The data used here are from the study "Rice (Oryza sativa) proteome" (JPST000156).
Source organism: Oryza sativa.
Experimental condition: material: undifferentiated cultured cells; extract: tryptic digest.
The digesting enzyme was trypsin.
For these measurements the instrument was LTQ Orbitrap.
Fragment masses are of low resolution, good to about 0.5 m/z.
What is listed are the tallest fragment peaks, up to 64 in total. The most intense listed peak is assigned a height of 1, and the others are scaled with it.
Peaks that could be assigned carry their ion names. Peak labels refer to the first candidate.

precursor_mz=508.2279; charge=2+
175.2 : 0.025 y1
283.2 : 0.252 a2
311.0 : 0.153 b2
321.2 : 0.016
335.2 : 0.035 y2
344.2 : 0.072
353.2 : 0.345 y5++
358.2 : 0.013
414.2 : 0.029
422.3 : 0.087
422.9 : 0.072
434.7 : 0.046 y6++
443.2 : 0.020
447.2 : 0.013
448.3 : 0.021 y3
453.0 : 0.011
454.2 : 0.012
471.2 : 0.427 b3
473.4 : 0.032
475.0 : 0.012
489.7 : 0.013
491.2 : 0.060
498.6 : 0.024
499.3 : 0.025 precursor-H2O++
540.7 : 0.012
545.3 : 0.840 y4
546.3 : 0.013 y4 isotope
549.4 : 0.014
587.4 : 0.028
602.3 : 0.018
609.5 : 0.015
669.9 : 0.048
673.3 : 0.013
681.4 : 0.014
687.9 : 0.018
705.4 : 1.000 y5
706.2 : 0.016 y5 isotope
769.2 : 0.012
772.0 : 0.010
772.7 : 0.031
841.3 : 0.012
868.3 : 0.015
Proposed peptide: FYC[+57.0215]PLC[+57.0215]R
Confidence in the match: very high, 99%
Molecular formula: C45H66N12O11S2; Monoisotopic mass: 1014.4415 Da; Mass error: -0.3 ppm; Share of listed intensity explained: 81%; Bond coverage: 6 of 6; Precursor neutral mass: 1014.441 Da